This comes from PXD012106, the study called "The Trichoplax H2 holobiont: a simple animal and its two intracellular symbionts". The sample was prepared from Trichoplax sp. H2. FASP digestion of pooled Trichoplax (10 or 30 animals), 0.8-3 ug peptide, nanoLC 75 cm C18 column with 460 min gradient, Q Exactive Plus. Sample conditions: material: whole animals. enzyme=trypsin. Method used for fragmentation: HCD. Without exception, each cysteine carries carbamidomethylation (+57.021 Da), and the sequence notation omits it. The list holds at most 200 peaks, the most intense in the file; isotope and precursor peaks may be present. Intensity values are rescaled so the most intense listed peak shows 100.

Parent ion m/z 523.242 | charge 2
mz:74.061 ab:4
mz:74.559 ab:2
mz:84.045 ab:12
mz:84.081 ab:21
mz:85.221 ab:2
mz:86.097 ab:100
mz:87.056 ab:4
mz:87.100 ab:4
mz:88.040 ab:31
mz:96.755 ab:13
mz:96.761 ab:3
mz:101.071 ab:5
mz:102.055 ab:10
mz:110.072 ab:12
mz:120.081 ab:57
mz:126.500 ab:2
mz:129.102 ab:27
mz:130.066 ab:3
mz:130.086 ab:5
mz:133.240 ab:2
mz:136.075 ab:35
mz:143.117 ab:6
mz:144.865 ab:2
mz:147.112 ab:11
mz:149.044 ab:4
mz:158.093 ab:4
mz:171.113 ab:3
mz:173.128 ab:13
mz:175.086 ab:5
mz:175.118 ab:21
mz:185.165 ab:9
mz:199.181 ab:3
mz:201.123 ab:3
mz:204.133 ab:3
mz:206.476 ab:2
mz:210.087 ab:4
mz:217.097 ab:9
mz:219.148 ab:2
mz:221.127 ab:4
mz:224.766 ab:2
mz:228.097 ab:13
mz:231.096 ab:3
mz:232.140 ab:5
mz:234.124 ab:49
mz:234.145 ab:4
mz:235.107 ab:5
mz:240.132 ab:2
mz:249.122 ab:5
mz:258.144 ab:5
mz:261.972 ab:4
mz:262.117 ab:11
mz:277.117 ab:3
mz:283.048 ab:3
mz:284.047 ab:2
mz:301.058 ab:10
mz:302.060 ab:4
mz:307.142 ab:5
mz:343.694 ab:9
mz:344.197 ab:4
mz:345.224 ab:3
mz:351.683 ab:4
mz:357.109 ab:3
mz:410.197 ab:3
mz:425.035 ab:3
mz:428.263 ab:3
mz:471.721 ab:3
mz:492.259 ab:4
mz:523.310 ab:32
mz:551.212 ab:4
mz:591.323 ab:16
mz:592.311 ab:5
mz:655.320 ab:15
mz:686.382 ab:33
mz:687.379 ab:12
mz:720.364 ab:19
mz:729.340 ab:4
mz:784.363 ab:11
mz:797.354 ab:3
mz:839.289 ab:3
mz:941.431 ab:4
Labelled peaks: 175.118 is y1+ +R, 232.140 is y2+ +G, 345.224 is y3+ +L, 492.259 is y4+ +M(ox), 655.320 is y5+ +Y, 784.363 is y6+ +E, 262.117 is b2+ +NF, 158.093 is y1-NH3+, 428.263 is y4-CH4SO+, 591.323 is y5-CH4SO+, 720.364 is y6-CH4SO+, 87.056 is a1+, 234.124 is a2+, 143.117 is int. LG-CO, 171.113 is int. LG, 249.122 is int. FE-CO, 277.117 is int. FE, 84.045 is Imm-E-H2O, 86.097 is Imm-L/I, 102.055 is Imm-E, 120.081 is Imm-F, 136.075 is Imm-Y, 87.100 is Imm-L/I iso1
Candidate: NFEYM(ox)LGR
Confidence in the match: 0.99
Modified residues: oxidation on M5
Formula: C46H68N12O14S
Bond coverage: 6 of 7
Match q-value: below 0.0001
Protein: Dyp-type peroxidase (TRIADDRAFT_20245, B3RLX2)
Position in protein: 254-261
Precursor neutral mass: 1044.469 Da
Residues whose order the peaks leave open: N1-F2